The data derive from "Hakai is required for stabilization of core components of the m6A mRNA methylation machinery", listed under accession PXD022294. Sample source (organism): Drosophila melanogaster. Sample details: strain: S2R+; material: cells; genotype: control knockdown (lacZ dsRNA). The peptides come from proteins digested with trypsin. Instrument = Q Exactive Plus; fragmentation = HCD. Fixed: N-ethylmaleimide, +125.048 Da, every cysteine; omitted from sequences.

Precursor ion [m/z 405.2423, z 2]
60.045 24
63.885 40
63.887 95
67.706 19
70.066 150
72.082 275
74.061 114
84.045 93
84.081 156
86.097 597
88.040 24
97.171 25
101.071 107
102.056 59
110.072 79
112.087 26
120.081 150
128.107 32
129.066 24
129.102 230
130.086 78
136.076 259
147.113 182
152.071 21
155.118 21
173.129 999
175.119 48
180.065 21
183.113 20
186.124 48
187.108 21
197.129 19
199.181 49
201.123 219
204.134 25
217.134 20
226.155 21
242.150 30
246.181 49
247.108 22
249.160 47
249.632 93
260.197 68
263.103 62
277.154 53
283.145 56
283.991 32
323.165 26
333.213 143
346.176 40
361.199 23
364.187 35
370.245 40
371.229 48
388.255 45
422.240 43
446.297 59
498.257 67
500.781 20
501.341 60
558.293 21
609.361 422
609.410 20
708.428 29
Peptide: TVYISVK
Probability correct: 0.99
Could also be: nothing close
Modifications: none
Calculated mass: 808.4695 Da
Cleavages seen: 6 of 6
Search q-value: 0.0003
Protein's organism: Drosophila melanogaster
Precursor neutral mass: 808.470 Da
Order not shown by the fragments: none
Assigned peaks:
mz,ion
173.129,a2
86.097,immonium L/I
609.361,y5
72.082,immonium V
136.076,immonium Y
129.102,y1-18
201.123,b2
147.113,y1
84.081,immonium K-17
333.213,y3
74.061,a1
130.086,y1-17
446.297,y4
277.154,int. YI
246.181,y2
249.160,int. YI-28
346.176,b3-18
364.187,b3
708.428,y6
60.045,immonium S
187.108,int. SV
183.113,b2-18